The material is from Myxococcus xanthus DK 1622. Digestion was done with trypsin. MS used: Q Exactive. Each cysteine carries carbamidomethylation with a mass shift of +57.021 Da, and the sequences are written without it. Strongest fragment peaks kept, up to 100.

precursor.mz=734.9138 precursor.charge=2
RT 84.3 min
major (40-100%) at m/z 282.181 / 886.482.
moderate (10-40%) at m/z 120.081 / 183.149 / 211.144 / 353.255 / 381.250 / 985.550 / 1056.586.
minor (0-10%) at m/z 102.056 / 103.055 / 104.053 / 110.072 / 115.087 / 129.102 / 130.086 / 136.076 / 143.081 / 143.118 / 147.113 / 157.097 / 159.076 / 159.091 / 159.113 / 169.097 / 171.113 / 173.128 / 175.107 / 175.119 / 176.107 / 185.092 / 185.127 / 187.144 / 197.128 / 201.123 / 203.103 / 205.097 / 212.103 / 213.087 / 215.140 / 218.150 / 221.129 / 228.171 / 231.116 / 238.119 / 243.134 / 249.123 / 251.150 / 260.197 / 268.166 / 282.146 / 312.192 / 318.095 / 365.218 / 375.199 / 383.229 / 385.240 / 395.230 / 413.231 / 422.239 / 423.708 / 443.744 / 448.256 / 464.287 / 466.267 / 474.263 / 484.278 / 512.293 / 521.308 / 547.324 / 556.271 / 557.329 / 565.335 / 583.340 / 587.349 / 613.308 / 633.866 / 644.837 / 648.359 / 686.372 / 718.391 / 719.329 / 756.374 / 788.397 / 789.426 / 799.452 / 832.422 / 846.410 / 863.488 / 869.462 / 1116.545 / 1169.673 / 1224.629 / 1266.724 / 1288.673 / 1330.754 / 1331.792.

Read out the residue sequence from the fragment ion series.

Precursor m/z = 734.9138, charge = 2+, neutral mass = 1467.813 Da.

y fragments, read from the C-terminus, starting with one water and one proton (19.018):
y1 175.119: +156.101 = R
y3 375.199: +200.080 = tentatively A + E, order unknown
y4 474.263: +99.064 = V
y5 587.349: +113.086 = L/I
y6 718.391: +131.042 = M
y7 789.426: +71.035 = A
y8 886.482: +97.056 = P
y9 985.550: +99.068 = V
y10 1056.586: +71.036 = A
y11 1169.673: +113.087 = L/I
y12 1266.724: +97.051 = P
Gap between the last y ion and the whole peptide (MH+): 202.10 = tentatively A + M, or T + T, order unknown

We read the b series from the N-terminus, starting from a proton (1.007):
b2 203.103: +202.096 = tentatively A + M, or T + T, order unknown
b? 484.278: +281.175 = a gap of unknown composition
b? 583.340: +99.062 = V

So far the sequence reads <gap 202.096>PLAVPAMLV<gap 200.080>R, with masses in place of the unread parts. L = Leu or Ile.

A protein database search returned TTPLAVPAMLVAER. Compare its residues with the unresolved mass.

TT accounts for the 202.096 gap (calc. 202.095).
AE accounts for the 200.080 gap (calc. 200.080).
Peptide mass: 1467.812 Da (calculated).

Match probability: 99%
Fragment assignments:
  102.056 imm. E
  104.053 imm. M
  143.118 int. AV-CO
  169.097 int. PA
  171.113 int. AV
  175.107 a2
  175.119 y1
  183.149 int. PL-CO
  185.092 b2-H2O
  185.127 int. LA
  197.128 int. VP
  203.103 b2
  211.144 int. PL
  268.166 int. AVP
  282.146 b3-H2O
  282.181 int. PLA
  312.192 int. TPL
  375.199 y3
  381.250 int. PLAV
  383.229 int. TPLA
  395.230 b4-H2O
  443.744 y8^2+
  466.267 b5-H2O
  474.263 y4
  484.278 b5
  512.293 int. PAMLV
  565.335 b6-H2O
  583.340 b6
  587.349 y5
  633.866 y12^2+
  718.391 y6
  789.426 y7
  869.462 y8-NH3
  886.482 y8
  985.550 y9
  1056.586 y10
  1169.673 y11
  1266.724 y12
Probably mixed in: KVSEIELSDDVFGTEPNAHLFYEVAK (4+, m/z 735.12): y1 147.113, y2 218.150, b2 228.171, b5 557.329, b6 686.372, b7 799.452, b10 1116.545, y11 1288.673